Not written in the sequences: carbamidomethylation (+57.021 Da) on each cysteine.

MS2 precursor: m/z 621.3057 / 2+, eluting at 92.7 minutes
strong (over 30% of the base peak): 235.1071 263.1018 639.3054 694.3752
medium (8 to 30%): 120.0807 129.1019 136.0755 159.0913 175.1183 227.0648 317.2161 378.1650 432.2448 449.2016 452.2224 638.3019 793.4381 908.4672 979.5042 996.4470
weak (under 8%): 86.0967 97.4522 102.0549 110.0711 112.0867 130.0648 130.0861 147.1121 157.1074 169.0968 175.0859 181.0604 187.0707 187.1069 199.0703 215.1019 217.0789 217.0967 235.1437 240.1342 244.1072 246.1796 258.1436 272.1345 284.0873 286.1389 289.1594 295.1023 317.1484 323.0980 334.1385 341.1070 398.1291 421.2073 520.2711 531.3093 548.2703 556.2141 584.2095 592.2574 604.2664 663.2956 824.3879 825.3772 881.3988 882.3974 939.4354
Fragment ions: 147.1121 [y1 +K]; 246.1796 [y2 +V]; 317.2161 [y3 +A]; 432.2448 [y4 +D]; 531.3093 [y5 +V]; 694.3752 [y6 +Y]; 793.4381 [y7 +V]; 908.4672 [y8 +N(+0.98)]; 979.5042 [y9 +A]; 263.1018 [b2 +DF]; 334.1385 [b3 +A]; 129.1019 [y1-H2O]; 130.0861 [y1-NH3]; 235.1071 [a2]; 187.0707 [internal-AN(+0.98)]; 187.1069 [internal-N(+0.98)V-CO]; 215.1019 [internal-N(+0.98)V]; 286.1389 [internal-AN(+0.98)V]; 378.1650 [internal-N(+0.98)VY]; 449.2016 [internal-AN(+0.98)VY]; 120.0807 [F immonium]; 136.0755 [Y immonium]
Best match: DFAN(+0.98)VYVDAVK (high, 99%)
Modified residues: deamidation on N4
Molecular formula: C57H84N12O19
Calculated mass: 1240.5976 Da
Error: -0.6 ppm
Backbone bonds with an ion: 9 of 10
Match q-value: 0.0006

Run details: Digest: trypsin. MS/MS acquired on Q Exactive Plus.